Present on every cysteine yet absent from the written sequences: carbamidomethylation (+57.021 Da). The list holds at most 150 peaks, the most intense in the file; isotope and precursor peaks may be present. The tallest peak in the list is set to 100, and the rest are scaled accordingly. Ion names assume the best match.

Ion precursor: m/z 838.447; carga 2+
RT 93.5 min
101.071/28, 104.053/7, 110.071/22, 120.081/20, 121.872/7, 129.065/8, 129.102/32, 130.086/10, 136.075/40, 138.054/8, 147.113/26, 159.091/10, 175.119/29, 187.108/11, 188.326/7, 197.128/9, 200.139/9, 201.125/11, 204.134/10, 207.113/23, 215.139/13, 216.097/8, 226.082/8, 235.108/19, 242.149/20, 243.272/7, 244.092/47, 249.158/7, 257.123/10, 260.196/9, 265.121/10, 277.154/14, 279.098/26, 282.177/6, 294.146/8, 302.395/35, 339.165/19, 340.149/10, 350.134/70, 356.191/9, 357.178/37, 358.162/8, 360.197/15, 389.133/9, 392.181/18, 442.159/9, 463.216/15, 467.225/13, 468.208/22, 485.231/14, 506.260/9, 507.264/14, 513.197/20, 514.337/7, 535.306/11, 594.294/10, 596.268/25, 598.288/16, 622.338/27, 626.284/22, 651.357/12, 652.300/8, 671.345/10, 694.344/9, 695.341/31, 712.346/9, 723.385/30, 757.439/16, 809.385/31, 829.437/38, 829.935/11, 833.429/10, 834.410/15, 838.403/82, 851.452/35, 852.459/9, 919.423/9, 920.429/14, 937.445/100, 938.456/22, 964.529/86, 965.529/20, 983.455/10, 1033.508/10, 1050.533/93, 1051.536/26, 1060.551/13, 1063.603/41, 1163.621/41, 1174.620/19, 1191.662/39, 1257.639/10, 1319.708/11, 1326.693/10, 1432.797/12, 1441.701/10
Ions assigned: y1 +K = 147.113, y2 +L = 260.196, y5 +SST = 535.306, y6 +S = 622.338, y7 +T = 723.385, y8 +Q = 851.452, y9 +L = 964.529, y10 +V = 1063.603, y11 +Q = 1191.662, y12 +Q = 1319.708, y13 +L = 1432.797, b2 +QD = 244.092, b3 +L = 357.178, b4 +Q = 485.231, y1-H2O = 129.102, y1-NH3 = 130.086, y8-H2O = 833.429, y8-NH3 = 834.410, y11-NH3 = 1174.620, y12-H2O++ = 651.357, b2-H2O = 226.082, b3-H2O = 339.165, b3-NH3 = 340.149, b4-H2O = 467.225, b4-NH3 = 468.208, b5-NH3 = 596.268, b6-H2O = 694.344, b6-NH3 = 695.341, a1 = 101.071, a2 = 216.097, p-H2O++ = 829.437, QQV internal = 356.191, p-H2O++ M+1 = 829.935, y8 M+1 = 852.459, y9 M+1 = 965.529
Possible peptides:
1. QDLQQVLQTSSSTLK	confident
Modified residues: none
Calculated mass: 1674.8788 Da
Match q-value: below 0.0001
Measured neutral mass: 1674.879 Da
Another precursor seems to contribute: AYDYLIQNTSFANR, charge 2, m/z 838.41; its peaks: y1 = 175.119, b2 = 235.108, b3 = 350.134, y3 = 360.197, y4 = 507.264, b4 = 513.197, y5 = 594.294, b5 = 626.284, y7 = 809.385, y8 = 937.445, y9 = 1050.533, y10 = 1163.621, y11 = 1326.693, y12 = 1441.701

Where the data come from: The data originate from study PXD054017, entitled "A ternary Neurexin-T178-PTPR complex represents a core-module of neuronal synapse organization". Species in the dataset: Mus musculus and Rattus norvegicus. Recorded for this sample: material: brain membrane fraction; treatment: none (input membranes); method: Q Exactive HF-X, HCD top25. Cleavage enzyme: trypsin. Fragmentation method: HCD.